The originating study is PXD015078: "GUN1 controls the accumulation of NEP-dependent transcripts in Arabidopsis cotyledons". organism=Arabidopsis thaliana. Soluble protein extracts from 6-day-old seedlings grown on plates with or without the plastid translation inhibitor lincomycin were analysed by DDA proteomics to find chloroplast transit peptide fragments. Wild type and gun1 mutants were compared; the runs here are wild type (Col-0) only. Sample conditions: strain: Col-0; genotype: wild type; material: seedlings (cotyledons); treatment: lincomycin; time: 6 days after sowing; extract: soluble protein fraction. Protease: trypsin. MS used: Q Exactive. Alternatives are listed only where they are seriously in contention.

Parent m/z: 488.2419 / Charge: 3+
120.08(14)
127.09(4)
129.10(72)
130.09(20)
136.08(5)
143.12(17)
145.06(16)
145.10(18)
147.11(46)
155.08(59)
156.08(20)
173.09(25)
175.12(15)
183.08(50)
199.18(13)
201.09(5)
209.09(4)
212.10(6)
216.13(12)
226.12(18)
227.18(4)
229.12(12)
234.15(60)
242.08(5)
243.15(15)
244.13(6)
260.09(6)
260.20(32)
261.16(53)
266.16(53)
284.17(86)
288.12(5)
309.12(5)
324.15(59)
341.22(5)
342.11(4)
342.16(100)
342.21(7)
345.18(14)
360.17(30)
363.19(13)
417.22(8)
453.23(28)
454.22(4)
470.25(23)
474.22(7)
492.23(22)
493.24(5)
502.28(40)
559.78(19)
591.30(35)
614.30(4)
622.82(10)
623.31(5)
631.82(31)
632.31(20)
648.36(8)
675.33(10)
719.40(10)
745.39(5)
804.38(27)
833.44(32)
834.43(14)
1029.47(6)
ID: EAGSDGINKVEESK
Estimated confidence: almost certain
Modifications: none; Matched intensity: 39%; Observed mass: 1461.704 Da; Stretches of unproven order: E1-A2, G3-S4, G6-I7
Fragment assignments: y1 = 147.11 | y2 = 234.15 | y3 = 363.19 | y4 = 492.23 | y5 = 591.30 | y6 = 719.40 | y7 = 833.44 | y7^2+ = 417.22 | y9^2+ = 502.28 | y10^2+ = 559.78 | y12^2+ = 631.82 | b2 = 201.09 | y1-H2O = 129.10 | y1-NH3 = 130.09 | y2-H2O = 216.13 | y3-H2O = 345.18 | y4-H2O = 474.22 | y12-H2O^2+ = 622.82 | y12-NH3^2+ = 623.31 | b2-H2O = 183.08 | a2 = 173.09 | int GSD-H2O = 242.08 | int GSD = 260.09